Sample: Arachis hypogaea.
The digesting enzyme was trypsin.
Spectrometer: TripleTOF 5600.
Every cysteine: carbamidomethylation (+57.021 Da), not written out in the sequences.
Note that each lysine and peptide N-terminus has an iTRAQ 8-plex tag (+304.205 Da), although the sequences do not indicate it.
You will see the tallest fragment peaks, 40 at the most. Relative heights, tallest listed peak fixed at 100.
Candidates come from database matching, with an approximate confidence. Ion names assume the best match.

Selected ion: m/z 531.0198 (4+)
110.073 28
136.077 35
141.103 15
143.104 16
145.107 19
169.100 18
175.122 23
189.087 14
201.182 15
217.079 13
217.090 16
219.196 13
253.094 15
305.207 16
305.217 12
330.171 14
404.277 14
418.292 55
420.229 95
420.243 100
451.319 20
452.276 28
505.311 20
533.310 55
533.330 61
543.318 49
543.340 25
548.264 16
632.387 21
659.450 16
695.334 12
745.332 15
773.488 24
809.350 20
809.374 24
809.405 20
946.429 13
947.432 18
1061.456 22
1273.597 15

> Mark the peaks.
175.12 = y1 +R | 548.26 = y4 +NCV | 695.33 = y5 +F | 809.37 = y6 +N | 946.43 = y7 +H | 1061.46 = y8 +D | 1273.60 = y10 +LV | 745.33 = y12²⁺ +SE | 420.24 = b1 +D | 533.33 = b2 +I | 632.39 = b3 +V | 110.07 = imm H

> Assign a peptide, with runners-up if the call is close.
{"DIVSELVDHNFNCVR": 0.99}